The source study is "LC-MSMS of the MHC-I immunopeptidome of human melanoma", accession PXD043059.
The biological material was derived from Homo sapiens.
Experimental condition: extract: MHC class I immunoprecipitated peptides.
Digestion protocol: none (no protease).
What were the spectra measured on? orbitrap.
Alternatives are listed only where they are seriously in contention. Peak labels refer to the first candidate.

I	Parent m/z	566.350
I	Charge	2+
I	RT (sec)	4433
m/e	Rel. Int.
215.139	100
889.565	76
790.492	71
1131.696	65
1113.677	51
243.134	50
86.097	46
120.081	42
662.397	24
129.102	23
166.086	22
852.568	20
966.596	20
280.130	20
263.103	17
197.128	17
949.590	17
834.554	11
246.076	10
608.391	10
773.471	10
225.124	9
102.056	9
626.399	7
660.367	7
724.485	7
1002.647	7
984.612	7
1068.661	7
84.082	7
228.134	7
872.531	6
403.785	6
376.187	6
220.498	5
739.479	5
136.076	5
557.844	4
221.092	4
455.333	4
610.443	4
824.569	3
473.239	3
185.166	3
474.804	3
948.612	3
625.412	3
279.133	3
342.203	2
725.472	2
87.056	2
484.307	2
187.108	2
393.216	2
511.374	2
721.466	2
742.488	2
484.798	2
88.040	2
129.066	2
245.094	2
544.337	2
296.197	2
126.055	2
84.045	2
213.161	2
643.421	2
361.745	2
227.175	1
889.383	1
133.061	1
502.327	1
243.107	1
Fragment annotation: 166.086 = y1 +F; 280.130 = y2 +N; 393.216 = y3 +L; 662.397 = y5 +RI; 790.492 = y6 +K; 889.565 = y7 +V; 1002.647 = y8 +L; 243.134 = b2 +EL; 342.203 = b3 +V; 626.399 = b5 +KR; 739.479 = b6 +I; 852.568 = b7 +L; 263.103 = y2-NH3; 376.187 = y3-NH3; 773.471 = y6-NH3; 872.531 = y7-NH3; 225.124 = b2-H2O; 608.391 = b5-H2O; 721.466 = b6-H2O; 834.554 = b7-H2O; 949.590 = b8-NH3; 474.804 = b8-H2O++; 102.056 = a1; 215.139 = a2; 824.569 = a7; 1131.696 = p; 185.166 = internal LV-CO; 213.161 = internal LV; 227.175 = internal IL; 228.134 = internal LN; 511.374 = internal KRIL; 84.045 = imm(E-H2O); 84.082 = imm(K-NH3); 86.097 = imm(L/I); 87.056 = imm(N); 120.081 = imm(F)
Top candidate: ELVKRILNF
Certainty: 0.99
Other contenders: none found
Calculated mass: 1130.6812 Da
Bond coverage: 8 of 8
Protein: Protein DEK (DEK, P35659)
Protein's organism: Homo sapiens
Order not fixed by the main ion series: none